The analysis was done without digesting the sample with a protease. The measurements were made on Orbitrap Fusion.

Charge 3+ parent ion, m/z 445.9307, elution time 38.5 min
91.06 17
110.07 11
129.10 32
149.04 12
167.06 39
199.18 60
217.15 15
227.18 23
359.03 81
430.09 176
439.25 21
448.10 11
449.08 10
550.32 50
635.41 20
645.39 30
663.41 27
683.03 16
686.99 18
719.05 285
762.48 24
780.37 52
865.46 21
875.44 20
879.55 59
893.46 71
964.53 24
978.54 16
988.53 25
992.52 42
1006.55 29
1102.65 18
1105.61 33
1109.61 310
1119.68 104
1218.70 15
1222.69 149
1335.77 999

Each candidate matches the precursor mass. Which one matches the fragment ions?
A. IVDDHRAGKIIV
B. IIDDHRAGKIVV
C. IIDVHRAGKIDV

B, i.e. IIDDHRAGKIVV. Match counts for b and y ions: 4 for A, 7 for B and 4 for C.

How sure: 0.99
Interpreted peaks: imm H = 110.07, a2 = 199.18, y2 = 217.15, b2 = 227.18, y8 = 879.55, a9 = 978.54, b9-H2O = 988.53, b9 = 1006.55, y10 = 1109.61, b11 = 1218.70, y11 = 1222.69, parent = 1335.77